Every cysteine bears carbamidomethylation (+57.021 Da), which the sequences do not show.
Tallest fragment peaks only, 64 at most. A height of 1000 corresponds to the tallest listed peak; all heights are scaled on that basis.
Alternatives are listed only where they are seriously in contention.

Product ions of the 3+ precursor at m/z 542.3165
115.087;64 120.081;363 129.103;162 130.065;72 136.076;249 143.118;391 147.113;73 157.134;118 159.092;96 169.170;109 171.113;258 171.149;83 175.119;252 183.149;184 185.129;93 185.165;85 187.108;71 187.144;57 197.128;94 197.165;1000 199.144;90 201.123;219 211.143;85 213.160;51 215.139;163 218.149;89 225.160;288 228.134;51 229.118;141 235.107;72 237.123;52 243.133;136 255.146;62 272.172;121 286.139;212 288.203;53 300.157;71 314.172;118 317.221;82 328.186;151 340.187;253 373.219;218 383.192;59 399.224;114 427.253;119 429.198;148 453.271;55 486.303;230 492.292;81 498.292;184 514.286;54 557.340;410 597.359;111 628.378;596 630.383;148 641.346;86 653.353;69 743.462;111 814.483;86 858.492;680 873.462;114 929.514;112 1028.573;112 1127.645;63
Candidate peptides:
  AVDIVVVDSVAALTPR, 99%
Elemental formula: C72H125N19O23 | Calculated mass: 1623.9196 Da | Precursor error: +5.0 ppm | Share of listed intensity explained: 37% | Precursor neutral mass: 1623.928 Da | Termini: one end was not made by the enzyme
Interpreted peaks:
143.118: a2
171.113: b2
175.119: y1
255.146: y2-NH3
272.172: y2
286.139: b3
314.172: internal-VVD
328.186: internal-VDI
373.219: y3
399.224: b4
427.253: internal-VDIV
486.303: y4
498.292: b5
557.340: y5
597.359: b6
628.378: y6
814.483: y8
1028.573: y10
1127.645: y11

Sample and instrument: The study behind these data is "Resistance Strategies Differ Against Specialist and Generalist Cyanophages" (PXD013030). Digestion: trypsin. Instrument: Q Exactive; fragmentation: HCD.